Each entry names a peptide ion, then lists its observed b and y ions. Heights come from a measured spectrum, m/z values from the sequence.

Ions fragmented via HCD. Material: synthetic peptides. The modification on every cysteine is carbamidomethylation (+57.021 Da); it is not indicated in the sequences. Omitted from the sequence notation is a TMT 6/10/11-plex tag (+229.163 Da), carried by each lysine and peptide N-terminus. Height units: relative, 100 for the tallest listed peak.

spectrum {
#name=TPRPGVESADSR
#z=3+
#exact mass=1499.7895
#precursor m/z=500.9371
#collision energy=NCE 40
m/z	Intensität (%)	Zuordnung
175.12	30	y1
262.15	100	y2
292.69	6	b3 2+
331.22	19	b1
369.73	2	b5 2+
377.18	2	y3
483.78	6	b7 2+
527.30	6	b8 2+
535.25	9	y5
562.82	3	b9 2+
585.80	6	y11 2+
620.33	33	b10 2+
663.85	3	b11 2+
664.29	10	y6
763.36	4	y7
820.38	6	y8
917.43	17	y9
}

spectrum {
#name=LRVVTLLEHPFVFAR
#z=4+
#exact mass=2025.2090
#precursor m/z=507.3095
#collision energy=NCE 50
m/z	Intensität (%)	Zuordnung
175.12	100	y1
246.16	19	y2
250.18	31	b2 2+
299.72	7	b3 2+
343.25	20	b1
349.25	11	b4 2+
393.22	45	y3
399.77	57	b5 2+
430.94	2	b9 3+
456.32	45	b6 2+
492.29	81	y4
499.36	30	b2
512.86	21	b7 2+
577.38	18	b8 2+
598.42	7	b3
639.36	94	y5
645.91	1	b9 2+
697.49	8	b4
736.41	40	y6
798.54	33	b5
873.47	2	y7
911.62	33	b6
1002.52	1	y8
1024.71	12	b7
1153.75	11	b8
}

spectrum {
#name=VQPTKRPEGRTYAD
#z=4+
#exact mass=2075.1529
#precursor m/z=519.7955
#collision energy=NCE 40
m/z	Intensität (%)	Zuordnung
134.04	69	y1
205.08	38	y2
329.24	75	b1
390.26	44	b6 3+
454.71	12	y8 2+
457.30	100	b2
465.62	31	b8 3+
484.63	19	b9 3+
506.83	38	b5 2+
583.31	25	y13 3+
624.70	6	b12 3+
682.32	38	y6
810.44	12	y12 2+
811.36	12	y7
874.47	6	y13 2+
908.41	69	y8
}

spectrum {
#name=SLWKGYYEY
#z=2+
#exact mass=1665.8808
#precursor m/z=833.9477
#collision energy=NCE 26
m/z	Intensität (%)	Zuordnung
311.12	2	y2
317.20	7	b1
430.29	9	b2
487.32	19	b4 2+
515.83	5	b5 2+
597.36	30	b6 2+
616.37	7	b3
678.89	42	b7 2+
743.41	100	b8 2+
973.62	3	b4
1030.65	2	b5
1051.53	10	y6
1193.71	4	b6
1237.61	13	y7
1350.69	8	y8
}

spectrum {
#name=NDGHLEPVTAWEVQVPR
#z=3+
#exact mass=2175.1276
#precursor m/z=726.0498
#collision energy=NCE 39
m/z	Intensität (%)	Zuordnung
175.12	6	y1
272.17	17	y2
327.16	100	b4 2+
344.21	4	b1
371.24	6	y3
383.71	28	b5 2+
448.23	53	b6 2+
459.24	22	b2
496.75	29	b7 2+
499.30	7	y4
516.26	55	b3
546.29	5	b8 2+
598.37	24	y5
653.32	66	b4
727.41	21	y6
766.40	17	b5
895.45	36	b6
913.49	37	y7
984.53	27	y8
1085.57	42	y9
1184.64	9	y10
1281.69	42	y11
1410.74	6	y12
}

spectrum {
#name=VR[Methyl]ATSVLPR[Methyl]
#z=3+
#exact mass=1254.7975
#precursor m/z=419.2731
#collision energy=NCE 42
m/z	Intensität (%)	Zuordnung
189.13	100	y1
250.18	16	b2 2+
285.70	9	b3 2+
286.19	49	y2
293.19	3	y5 2+
329.24	26	b1
336.22	4	b4 2+
379.74	26	b5 2+
399.27	29	y3
429.27	22	b6 2+
485.82	4	b7 2+
498.34	19	y4
585.37	23	y5
671.44	4	b4
686.42	14	y6
757.46	14	y7
758.47	23	b5
857.54	4	b6
}

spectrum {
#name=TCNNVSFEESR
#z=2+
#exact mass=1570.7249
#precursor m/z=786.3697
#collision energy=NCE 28
m/z	Intensität (%)	Zuordnung
175.12	33	y1
262.15	100	y2
331.22	33	b1
391.19	33	y3
719.33	17	b4
754.34	17	y6
818.40	33	b5
1181.55	17	b8
1310.59	33	b9
}

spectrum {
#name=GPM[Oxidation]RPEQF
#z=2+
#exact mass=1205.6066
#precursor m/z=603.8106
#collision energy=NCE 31
m/z	Intensität (%)	Zuordnung
166.09	19	y1
287.19	44	b1
294.14	28	y2
344.19	47	b4 2+
457.24	100	b6 2+
520.24	58	y4
521.27	72	b7 2+
531.28	25	b3
676.34	26	y5
687.38	19	b4
920.43	40	y7
}

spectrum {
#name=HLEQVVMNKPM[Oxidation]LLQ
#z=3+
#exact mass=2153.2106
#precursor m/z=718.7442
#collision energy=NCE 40
m/z	Intensität (%)	Zuordnung
147.08	28	y1
184.12	1	b1 2+
240.66	3	b2 2+
260.16	10	y2
305.18	15	b3 2+
367.23	49	b1
369.21	100	b4 2+
418.75	20	b5 2+
468.28	2	b6 2+
480.31	25	b2
609.36	49	b3
617.33	6	y5
709.41	7	y10 2+
737.41	51	b4
769.45	15	b9 2+
817.98	2	b10 2+
836.48	23	b5
891.49	2	b11 2+
935.55	11	b6
1066.59	3	b7
1088.63	1	y7
1180.63	4	b8
1219.67	1	y8
}

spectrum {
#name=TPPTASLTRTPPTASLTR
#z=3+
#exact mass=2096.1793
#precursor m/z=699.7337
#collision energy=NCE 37
m/z	Intensität (%)	Zuordnung
175.12	56	y1
331.22	56	b1
373.21	3	y7 2+
421.74	12	y8 2+
547.32	3	y5
577.84	19	b9 2+
626.37	6	b4
628.36	12	b10 2+
648.37	6	y6
697.41	9	b5
700.90	6	y13 2+
736.41	9	y14 2+
745.42	16	y7
775.94	6	b13 2+
784.44	16	b6
786.94	6	y15 2+
811.46	12	b14 2+
835.47	19	y16 2+
842.47	53	y8
854.98	16	b15 2+
883.99	100	y17 2+
897.52	12	b7
911.52	6	b16 2+
943.52	22	y9
962.04	12	b17 2+
}